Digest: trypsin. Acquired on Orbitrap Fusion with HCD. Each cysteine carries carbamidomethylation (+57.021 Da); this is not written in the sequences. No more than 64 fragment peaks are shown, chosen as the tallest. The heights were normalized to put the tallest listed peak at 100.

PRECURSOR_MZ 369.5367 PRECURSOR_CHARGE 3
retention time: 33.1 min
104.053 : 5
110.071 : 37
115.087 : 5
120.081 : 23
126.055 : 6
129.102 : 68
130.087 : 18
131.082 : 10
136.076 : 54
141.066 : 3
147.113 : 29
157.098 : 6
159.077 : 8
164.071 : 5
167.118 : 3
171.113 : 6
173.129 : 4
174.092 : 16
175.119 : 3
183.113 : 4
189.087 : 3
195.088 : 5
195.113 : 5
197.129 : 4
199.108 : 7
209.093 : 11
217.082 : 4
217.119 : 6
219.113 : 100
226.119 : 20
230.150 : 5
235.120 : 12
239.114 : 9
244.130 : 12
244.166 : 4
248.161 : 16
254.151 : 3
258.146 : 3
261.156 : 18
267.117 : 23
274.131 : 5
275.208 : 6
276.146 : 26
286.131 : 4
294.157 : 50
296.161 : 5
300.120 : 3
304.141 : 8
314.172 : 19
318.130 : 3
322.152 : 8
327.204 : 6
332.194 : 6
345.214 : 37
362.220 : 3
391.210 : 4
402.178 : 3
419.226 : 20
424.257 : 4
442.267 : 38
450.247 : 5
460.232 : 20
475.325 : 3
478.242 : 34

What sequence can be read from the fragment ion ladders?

With a charge of 3+, the precursor at m/z 369.5367 amounts to 1105.588 Da as a neutral molecule.

y series, read from the C-terminus, starting from water plus a proton (19.018):
y1 147.113: +128.095 = K
y2 261.156: +114.043 = N
y3 332.194: +71.038 = A
y4 419.226: +87.032 = S
MH+ - last y ion: 687.37 = an unread stretch

The b ions, taken from the N-terminus, build up from a proton (1.007):
b? 157.098: +156.091 = a gap (could be R, or G + V, in either order)
b? 294.157: +137.059 = H
b? 391.210: +97.053 = P
b? 478.242: +87.032 = S

From b 478.242, y 419.226 and the neutral mass: 210.13 = a gap (could be L/I + P, in either order)

These singly charged ions give only part of the sequence: <156.091>HPS<210.13>SANK.

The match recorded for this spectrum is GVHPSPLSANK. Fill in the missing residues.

GV weighs 156.090, for the gap of 156.091.
PL weighs 210.137, for the gap of 210.13.
Calculated mass 1105.588 Da; observed 1105.588 Da.

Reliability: 99%
Assigned peaks: 129.102 a2; 294.157 b3; 110.071 H immonium; 478.242 b5; 147.113 y1; 276.146 b3-H2O; 419.226 y4; 460.232 b5-H2O; 261.156 y2; 130.087 y1-NH3; 235.120 internal-HP; 244.130 y2-NH3; 131.082 y2++; 322.152 internal-HPS; 159.077 internal-SA; 304.141 internal-HPS-H2O; 157.098 b2; 332.194 y3; 450.247 a5; 391.210 b4; 258.146 y5-NH3++; 141.066 internal-SA-H2O